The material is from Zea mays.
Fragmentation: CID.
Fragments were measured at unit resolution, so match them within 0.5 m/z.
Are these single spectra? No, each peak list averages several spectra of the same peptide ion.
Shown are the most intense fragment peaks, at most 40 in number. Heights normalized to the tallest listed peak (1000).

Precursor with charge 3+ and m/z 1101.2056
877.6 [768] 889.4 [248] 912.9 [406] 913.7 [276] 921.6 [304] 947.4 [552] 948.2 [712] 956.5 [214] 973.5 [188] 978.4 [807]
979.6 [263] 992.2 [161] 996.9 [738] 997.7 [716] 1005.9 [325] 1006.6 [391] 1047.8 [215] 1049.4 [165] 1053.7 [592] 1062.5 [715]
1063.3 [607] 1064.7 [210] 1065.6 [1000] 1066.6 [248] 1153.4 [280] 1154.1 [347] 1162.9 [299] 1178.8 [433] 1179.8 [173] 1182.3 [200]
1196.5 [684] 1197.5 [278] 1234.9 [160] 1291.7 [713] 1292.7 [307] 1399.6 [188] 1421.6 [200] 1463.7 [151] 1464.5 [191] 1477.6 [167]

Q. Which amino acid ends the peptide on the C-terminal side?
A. The residue is lysine (K).

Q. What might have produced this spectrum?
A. [+229.1629]-IFFHDC[+57.0215]FPQGC[+57.0215]DASVLLSGSNSEQK[+229.1629] (99%)

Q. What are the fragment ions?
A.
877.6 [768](b12 2+) 889.4 [248](b5) 912.9 [406](b13 2+ or y15 2+) 913.7 [276](unknown) 921.6 [304](y6) 947.4 [552](unknown) 948.2 [712](unknown) 956.5 [214](b14 2+) 973.5 [188](unknown) 978.4 [807](y7)
979.6 [263](y7 13C) 992.2 [161](unknown) 996.9 [738](unknown) 997.7 [716](unknown) 1005.9 [325](b15 2+) 1006.6 [391](unknown) 1047.8 [215](unknown) 1049.4 [165](b6) 1053.7 [592](y18 2+) 1062.5 [715](b16 2+)
1063.3 [607](unknown) 1064.7 [210](unknown) 1065.6 [1000](y8) 1066.6 [248](y8 13C) 1153.4 [280](unknown) 1154.1 [347](unknown) 1162.9 [299](b18 2+) 1178.8 [433](y9) 1179.8 [173](y9 13C) 1182.3 [200](b19-H2O 2+)
1196.5 [684](b7) 1197.5 [278](b7 13C) 1234.9 [160](b20 2+) 1291.7 [713](y10) 1292.7 [307](y10 13C) 1399.6 [188](b23 2+) 1421.6 [200](b9) 1463.7 [151](b24 2+) 1464.5 [191](unknown) 1477.6 [167](unknown)

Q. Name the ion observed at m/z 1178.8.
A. The ion at m/z 1178.8 is y9, corresponding to the last 9 residues (LSGSNSEQK), charge 1+.

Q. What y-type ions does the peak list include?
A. y6, y7, y8, y9, y10 and y18.

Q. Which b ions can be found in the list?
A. b5, b6, b7, b9, b12, b14, b15, b16, b18, b20, b23 and b24.